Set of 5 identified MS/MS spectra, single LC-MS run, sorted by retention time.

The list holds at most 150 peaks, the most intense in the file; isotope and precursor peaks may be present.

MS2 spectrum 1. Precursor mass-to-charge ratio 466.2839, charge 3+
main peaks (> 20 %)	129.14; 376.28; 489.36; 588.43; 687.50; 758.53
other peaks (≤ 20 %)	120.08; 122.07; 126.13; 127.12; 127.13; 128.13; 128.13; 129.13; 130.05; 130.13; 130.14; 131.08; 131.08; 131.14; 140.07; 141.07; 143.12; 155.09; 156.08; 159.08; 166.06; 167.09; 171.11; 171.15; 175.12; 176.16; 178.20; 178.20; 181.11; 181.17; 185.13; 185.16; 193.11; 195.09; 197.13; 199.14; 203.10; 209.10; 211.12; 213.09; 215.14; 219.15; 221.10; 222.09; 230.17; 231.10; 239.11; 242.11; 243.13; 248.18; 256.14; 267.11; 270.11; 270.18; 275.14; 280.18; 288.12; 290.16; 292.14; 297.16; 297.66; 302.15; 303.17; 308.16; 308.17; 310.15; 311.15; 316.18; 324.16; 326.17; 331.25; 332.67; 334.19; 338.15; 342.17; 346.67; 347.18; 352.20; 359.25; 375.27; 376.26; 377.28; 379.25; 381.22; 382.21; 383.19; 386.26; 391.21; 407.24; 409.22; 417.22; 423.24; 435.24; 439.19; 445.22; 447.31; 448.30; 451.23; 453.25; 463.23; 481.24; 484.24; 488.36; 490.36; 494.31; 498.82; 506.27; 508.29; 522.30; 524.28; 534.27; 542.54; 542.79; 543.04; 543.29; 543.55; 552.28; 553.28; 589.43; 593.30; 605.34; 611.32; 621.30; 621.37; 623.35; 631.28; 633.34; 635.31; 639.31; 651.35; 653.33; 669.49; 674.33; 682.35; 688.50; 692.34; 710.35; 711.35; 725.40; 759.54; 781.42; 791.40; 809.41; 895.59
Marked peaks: {"376.28": "y1", "489.36": "y2", "588.43": "y3", "687.50": "y4", "758.53": "y5", "895.59": "y6", "448.30": "y6++", "498.82": "y7++", "159.08": "b2", "288.12": "b3", "639.31": "b6", "710.35": "b7", "809.41": "b8", "359.25": "y1-NH3", "669.49": "y4-H2O", "141.07": "b2-H2O", "270.11": "b3-H2O", "383.19": "b4-H2O", "484.24": "b5-H2O", "621.30": "b6-H2O", "692.34": "b7-H2O", "346.67": "b7-H2O++", "791.40": "b8-H2O", "611.32": "a6", "682.35": "a7", "781.42": "a8", "143.12": "int. AV-CO", "171.11": "int. AV", "171.15": "int. VV-CO", "181.11": "int. HA-CO", "197.13": "int. IT-H2O", "199.14": "int. VV", "203.10": "int. TE-CO", "209.10": "int. HA", "211.12": "int. TH-CO", "213.09": "int. TE-H2O", "215.14": "int. IT", "221.10": "int. TH-H2O", "231.10": "int. TE", "239.11": "int. TH", "243.13": "int. EI", "270.18": "int. AVV", "292.14": "int. THA-H2O", "308.17": "int. HAV", "310.15": "int. THA", "334.19": "int. ITH-H2O", "352.20": "int. ITH", "407.24": "int. HAVV", "409.22": "int. THAV", "423.24": "int. ITHA", "481.24": "int. EITH", "230.17": "tag ion", "126.13": "reporter", "127.12": "reporter", "127.13": "reporter", "128.13": "reporter", "128.13": "reporter", "129.13": "reporter", "129.14": "reporter", "130.13": "reporter", "130.14": "reporter", "131.14": "reporter", "377.28": "y1 13C", "490.36": "y2 13C", "589.43": "y3 13C", "688.50": "y4 13C", "711.35": "b7 13C", "759.54": "y5 13C"}
Possible sequences:
1. GTEITHAVVIK(tmt): 99%
Theoretical neutral mass: 1395.8289 Da; Stretches of unproven order: G1-T2

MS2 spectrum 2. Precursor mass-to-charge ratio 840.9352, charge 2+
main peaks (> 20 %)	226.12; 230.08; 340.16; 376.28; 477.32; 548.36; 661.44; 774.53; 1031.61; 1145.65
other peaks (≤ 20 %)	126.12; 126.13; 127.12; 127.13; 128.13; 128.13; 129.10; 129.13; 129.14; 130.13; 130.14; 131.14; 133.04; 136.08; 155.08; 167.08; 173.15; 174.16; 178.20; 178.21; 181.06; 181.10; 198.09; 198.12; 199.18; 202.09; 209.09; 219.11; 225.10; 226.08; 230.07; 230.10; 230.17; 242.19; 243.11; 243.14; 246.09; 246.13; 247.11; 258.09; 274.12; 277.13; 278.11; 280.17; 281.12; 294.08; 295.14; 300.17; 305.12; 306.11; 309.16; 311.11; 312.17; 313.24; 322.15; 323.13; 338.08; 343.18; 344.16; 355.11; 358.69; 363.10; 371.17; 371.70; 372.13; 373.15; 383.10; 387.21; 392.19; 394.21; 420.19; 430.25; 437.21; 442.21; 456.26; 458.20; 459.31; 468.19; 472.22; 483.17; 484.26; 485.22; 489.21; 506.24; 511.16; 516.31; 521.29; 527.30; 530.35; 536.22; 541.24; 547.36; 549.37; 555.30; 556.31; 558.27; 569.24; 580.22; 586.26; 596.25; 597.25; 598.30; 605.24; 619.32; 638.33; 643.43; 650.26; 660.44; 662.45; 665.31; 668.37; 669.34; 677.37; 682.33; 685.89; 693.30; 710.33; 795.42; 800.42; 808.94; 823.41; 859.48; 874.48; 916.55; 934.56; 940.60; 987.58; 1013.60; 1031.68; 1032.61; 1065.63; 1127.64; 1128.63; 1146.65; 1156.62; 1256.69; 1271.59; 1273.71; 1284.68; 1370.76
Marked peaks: {"376.28": "y1", "477.32": "y2", "548.36": "y3", "661.44": "y4", "774.53": "y5", "934.56": "y6", "1031.61": "y7", "516.31": "y7++", "1145.65": "y8", "1273.71": "y9", "1370.76": "y10", "685.89": "y10++", "311.11": "b2", "536.22": "b4", "650.26": "b5", "459.31": "y2-H2O", "530.35": "y3-H2O", "643.43": "y4-H2O", "916.55": "y6-H2O", "1013.60": "y7-H2O", "1127.64": "y8-H2O", "1128.63": "y8-NH3", "1256.69": "y9-NH3", "677.37": "y10-NH3++", "247.11": "b2-CH4SO", "344.16": "b3-CH4SO", "472.22": "b4-CH4SO", "586.26": "b5-CH4SO", "808.94": "precursor-CH4SO++", "198.12": "int. PQ-CO", "226.12": "int. PQ", "230.10": "int. PC(cam)-CO", "243.11": "int. QN", "246.13": "int. C(cam)I-CO", "258.09": "int. PC(cam)", "274.12": "int. C(cam)I", "340.16": "int. PQN", "371.17": "int. PC(cam)I", "372.13": "int. NPC(cam)", "373.15": "int. M(ox)PQ", "387.21": "int. C(cam)II", "437.21": "int. PQNP", "484.26": "int. PC(cam)II", "485.22": "int. NPC(cam)I", "555.30": "int. PC(cam)IIA", "597.25": "int. PQNPC(cam)", "710.33": "int. PQNPC(cam)I", "133.04": "imm(C(cam))", "136.08": "imm(Y)", "230.17": "tag ion", "126.12": "reporter", "126.13": "reporter", "127.12": "reporter", "127.13": "reporter", "128.13": "reporter", "128.13": "reporter", "129.13": "reporter", "129.14": "reporter", "130.13": "reporter", "130.14": "reporter", "131.14": "reporter", "549.37": "y3 13C", "662.45": "y4 13C", "1032.61": "y7 13C", "1146.65": "y8 13C"}
Possible sequences:
1. YM(ox)PQNPC(cam)IIATK(tmt): 99%
Theoretical neutral mass: 1679.8578 Da; Stretches of unproven order: Y1-M2

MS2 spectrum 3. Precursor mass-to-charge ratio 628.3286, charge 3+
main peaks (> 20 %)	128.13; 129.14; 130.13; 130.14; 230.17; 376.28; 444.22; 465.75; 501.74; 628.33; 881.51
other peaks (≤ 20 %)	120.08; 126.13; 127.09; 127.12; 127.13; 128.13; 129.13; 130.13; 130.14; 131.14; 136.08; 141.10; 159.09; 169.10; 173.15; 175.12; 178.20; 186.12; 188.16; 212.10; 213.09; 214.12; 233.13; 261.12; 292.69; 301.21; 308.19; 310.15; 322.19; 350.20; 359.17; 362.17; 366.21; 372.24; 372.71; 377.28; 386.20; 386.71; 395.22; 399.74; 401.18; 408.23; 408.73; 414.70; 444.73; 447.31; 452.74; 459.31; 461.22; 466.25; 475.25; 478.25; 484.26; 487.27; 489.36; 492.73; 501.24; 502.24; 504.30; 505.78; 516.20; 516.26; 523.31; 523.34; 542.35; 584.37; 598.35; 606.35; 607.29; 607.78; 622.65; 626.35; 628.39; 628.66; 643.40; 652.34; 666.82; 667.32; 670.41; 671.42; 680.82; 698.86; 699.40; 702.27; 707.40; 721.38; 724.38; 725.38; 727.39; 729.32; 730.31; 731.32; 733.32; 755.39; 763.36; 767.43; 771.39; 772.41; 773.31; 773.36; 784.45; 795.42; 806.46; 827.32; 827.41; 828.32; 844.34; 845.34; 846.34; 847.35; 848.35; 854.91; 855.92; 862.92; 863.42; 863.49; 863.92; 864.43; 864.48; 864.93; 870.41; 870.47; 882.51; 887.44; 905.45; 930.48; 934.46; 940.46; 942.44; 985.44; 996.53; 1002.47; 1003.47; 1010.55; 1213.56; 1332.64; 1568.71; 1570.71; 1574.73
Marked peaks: {"376.28": "y1", "523.34": "y2", "670.41": "y3", "784.45": "y4", "881.51": "y5", "996.53": "y6", "698.86": "y9++", "301.21": "b1", "372.24": "b2", "487.27": "b3", "322.19": "b4++", "772.41": "b5", "386.71": "b5++", "887.44": "b6", "444.22": "b6++", "1002.47": "b7", "501.74": "b7++", "1213.56": "b9", "607.29": "b9++", "680.82": "b10++", "767.43": "y4-NH3", "864.48": "y5-NH3", "626.35": "b4-NH3", "755.39": "b5-NH3", "870.41": "b6-NH3", "985.44": "b7-NH3", "492.73": "b7-H2O++", "622.65": "precursor-NH3+++", "628.33": "precursor+++", "212.10": "int. PN", "213.09": "int. DP", "359.17": "int. PNF", "401.18": "int. DRE", "516.20": "int. DRED", "120.08": "imm(F)", "230.17": "tag ion", "126.13": "reporter", "127.12": "reporter", "127.13": "reporter", "128.13": "reporter", "128.13": "reporter", "129.13": "reporter", "129.14": "reporter", "130.13": "reporter", "130.13": "reporter", "130.14": "reporter", "130.14": "reporter", "131.14": "reporter", "377.28": "y1 13C", "444.73": "b6++ 13C", "502.24": "b7++ 13C", "607.78": "b9++ 13C", "628.66": "precursor+++ 13C", "671.42": "y3 13C", "882.51": "y5 13C", "1003.47": "b7 13C"}
Possible sequences:
1. (tmt)-AADREDDPNFFK(tmt): 99%
Theoretical neutral mass: 1881.9627 Da; Stretches of unproven order: none

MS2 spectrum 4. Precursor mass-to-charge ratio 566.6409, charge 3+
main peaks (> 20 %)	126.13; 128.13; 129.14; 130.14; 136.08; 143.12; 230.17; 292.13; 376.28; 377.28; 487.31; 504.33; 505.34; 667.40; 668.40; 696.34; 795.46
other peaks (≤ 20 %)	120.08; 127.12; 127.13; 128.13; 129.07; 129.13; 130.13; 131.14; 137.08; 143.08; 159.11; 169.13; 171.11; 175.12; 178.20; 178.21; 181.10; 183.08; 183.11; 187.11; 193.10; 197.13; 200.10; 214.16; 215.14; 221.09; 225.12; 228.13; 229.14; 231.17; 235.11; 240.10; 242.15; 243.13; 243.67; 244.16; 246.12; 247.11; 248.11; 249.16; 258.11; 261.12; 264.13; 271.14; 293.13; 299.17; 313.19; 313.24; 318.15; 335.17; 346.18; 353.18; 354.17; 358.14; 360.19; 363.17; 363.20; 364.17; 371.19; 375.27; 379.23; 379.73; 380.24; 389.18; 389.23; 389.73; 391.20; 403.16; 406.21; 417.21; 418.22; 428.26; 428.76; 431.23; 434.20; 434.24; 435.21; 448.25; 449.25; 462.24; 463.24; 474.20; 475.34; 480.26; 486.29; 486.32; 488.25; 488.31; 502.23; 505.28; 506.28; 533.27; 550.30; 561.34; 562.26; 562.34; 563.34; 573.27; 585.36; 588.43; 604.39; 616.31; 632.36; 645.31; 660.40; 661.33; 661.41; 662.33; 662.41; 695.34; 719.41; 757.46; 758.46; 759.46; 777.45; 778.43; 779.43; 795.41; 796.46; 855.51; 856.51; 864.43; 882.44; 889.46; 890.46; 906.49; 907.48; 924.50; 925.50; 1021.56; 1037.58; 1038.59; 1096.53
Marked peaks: {"376.28": "y1", "504.33": "y2", "667.40": "y3", "795.46": "y4", "924.50": "y5", "1037.58": "y6", "171.11": "b2", "228.13": "b3", "391.20": "b4", "462.24": "b5", "533.27": "b6", "661.33": "b7", "486.32": "y2-H2O", "487.31": "y2-NH3", "244.16": "y2-NH3++", "777.45": "y4-H2O", "778.43": "y4-NH3", "906.49": "y5-H2O", "143.12": "a2", "363.20": "a4", "434.24": "a5", "505.28": "a6", "129.07": "int. AG", "143.08": "int. AA", "193.10": "int. GY-CO", "200.10": "int. AQ", "214.16": "int. QL-CO", "215.14": "int. LE-CO", "221.09": "int. GY", "225.12": "int. LE-H2O", "235.11": "int. YA", "240.10": "int. EQ-H2O", "242.15": "int. QL", "243.13": "int. LE", "258.11": "int. EQ", "264.13": "int. QY-CO", "271.14": "int. AAQ", "292.13": "int. QY", "313.19": "int. AQL", "353.18": "int. QLE-H2O", "363.17": "int. AGYA", "371.19": "int. QLE", "434.20": "int. YAAQ", "136.08": "imm(Y)", "230.17": "tag ion", "126.13": "reporter", "127.12": "reporter", "127.13": "reporter", "128.13": "reporter", "128.13": "reporter", "129.13": "reporter", "129.14": "reporter", "130.13": "reporter", "130.14": "reporter", "131.14": "reporter", "137.08": "imm(Y) 13C", "229.14": "b3 13C", "231.17": "tag ion 13C", "293.13": "int. QY 13C", "364.17": "int. AGYA 13C", "377.28": "y1 13C", "435.21": "int. YAAQ 13C", "463.24": "b5 13C", "488.31": "y2-NH3 13C", "505.34": "y2 13C", "668.40": "y3 13C", "779.43": "y4-NH3 13C", "796.46": "y4 13C"}
Possible sequences:
1. VAGYAAQLEQYQK(tmt): 99%
Theoretical neutral mass: 1696.8987 Da; Stretches of unproven order: V1-A2

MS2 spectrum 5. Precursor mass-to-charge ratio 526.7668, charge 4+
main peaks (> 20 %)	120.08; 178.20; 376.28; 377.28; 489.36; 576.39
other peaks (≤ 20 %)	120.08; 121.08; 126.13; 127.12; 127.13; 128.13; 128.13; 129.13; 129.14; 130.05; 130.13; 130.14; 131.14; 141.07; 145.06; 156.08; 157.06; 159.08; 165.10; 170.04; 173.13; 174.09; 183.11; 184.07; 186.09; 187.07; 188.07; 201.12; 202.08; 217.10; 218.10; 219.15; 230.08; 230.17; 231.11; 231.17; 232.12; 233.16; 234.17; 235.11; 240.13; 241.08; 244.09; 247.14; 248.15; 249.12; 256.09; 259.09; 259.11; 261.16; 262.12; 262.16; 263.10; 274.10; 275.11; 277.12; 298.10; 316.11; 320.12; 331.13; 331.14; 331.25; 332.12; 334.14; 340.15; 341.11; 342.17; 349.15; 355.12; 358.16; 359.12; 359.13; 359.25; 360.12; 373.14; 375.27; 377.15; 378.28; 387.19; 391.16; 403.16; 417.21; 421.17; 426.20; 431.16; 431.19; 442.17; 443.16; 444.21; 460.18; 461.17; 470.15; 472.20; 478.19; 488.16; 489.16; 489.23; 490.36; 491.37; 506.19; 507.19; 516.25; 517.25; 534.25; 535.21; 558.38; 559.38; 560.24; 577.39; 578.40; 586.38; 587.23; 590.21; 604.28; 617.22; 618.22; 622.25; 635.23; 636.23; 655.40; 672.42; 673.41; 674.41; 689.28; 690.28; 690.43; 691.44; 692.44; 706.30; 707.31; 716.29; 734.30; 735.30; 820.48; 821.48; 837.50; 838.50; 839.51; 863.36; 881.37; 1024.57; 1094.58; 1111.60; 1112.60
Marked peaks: {"376.28": "y1", "489.36": "y2", "576.39": "y3", "690.43": "y4", "837.50": "y5", "263.10": "b2", "320.12": "b3", "377.15": "b4", "506.19": "b5", "635.23": "b6", "734.30": "b7", "881.37": "b8", "359.25": "y1-NH3", "558.38": "y3-H2O", "672.42": "y4-H2O", "673.41": "y4-NH3", "820.48": "y5-NH3", "359.13": "b4-H2O", "617.22": "b6-H2O", "716.29": "b7-H2O", "863.36": "b8-H2O", "235.11": "a2", "349.15": "a4", "478.19": "a5", "706.30": "a7", "145.06": "int. SG", "159.08": "int. GE-CO", "173.13": "int. LS-CO", "174.09": "int. NS-CO", "183.11": "int. LS-H2O", "184.07": "int. NS-H2O", "187.07": "int. GE", "201.12": "int. LS", "202.08": "int. NS", "219.15": "int. VF-CO", "230.08": "int. DGG", "233.16": "int. FL-CO", "241.08": "int. EE-H2O", "244.09": "int. GGE", "247.14": "int. VF", "249.12": "int. EF-CO", "256.09": "int. SGE-H2O", "259.09": "int. EE", "259.11": "int. EF-H2O", "261.16": "int. FL", "262.12": "int. FN", "274.10": "int. SGE", "277.12": "int. EF", "298.10": "int. GEE-H2O", "316.11": "int. GEE", "334.14": "int. GEF", "340.15": "int. EEV-H2O", "358.16": "int. EEV", "359.12": "int. DGGE", "373.14": "int. GGEE", "387.19": "int. LSGE", "391.16": "int. EFN", "421.17": "int. SGEF", "120.08": "imm(F)", "230.17": "tag ion", "126.13": "reporter", "127.12": "reporter", "127.13": "reporter", "128.13": "reporter", "128.13": "reporter", "129.13": "reporter", "129.14": "reporter", "130.13": "reporter", "130.14": "reporter", "131.14": "reporter", "121.08": "imm(F) 13C", "188.07": "int. GE 13C", "231.17": "tag ion 13C", "234.17": "int. FL-CO 13C", "275.11": "int. SGE 13C", "360.12": "int. DGGE 13C", "377.28": "y1 13C", "378.28": "y1 13C2", "490.36": "y2 13C", "491.37": "y2 13C2", "559.38": "y3-H2O 13C", "577.39": "y3 13C", "578.40": "y3 13C2", "618.22": "b6-H2O 13C", "636.23": "b6 13C", "691.44": "y4 13C", "692.44": "y4 13C2", "735.30": "b7 13C", "821.48": "y5-NH3 13C"}
Possible sequences:
1. FDGGEEVFLSGEFNSLK(tmt): 99%
Theoretical neutral mass: 2103.0363 Da; Stretches of unproven order: F1-D2, L9-E12

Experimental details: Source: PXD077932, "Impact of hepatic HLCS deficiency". Organism of origin: Mus musculus. Sample conditions: run type: fraction series; material: liver; genotype: Hlcs floxed; time: 24 h fasted; tmt mix: eGFP-injected control and iCre-injected Hlcs liver knockout; fraction: 16. Protease used: trypsin. Acquisition details: instrument Orbitrap Fusion Lumos, fragmentation HCD.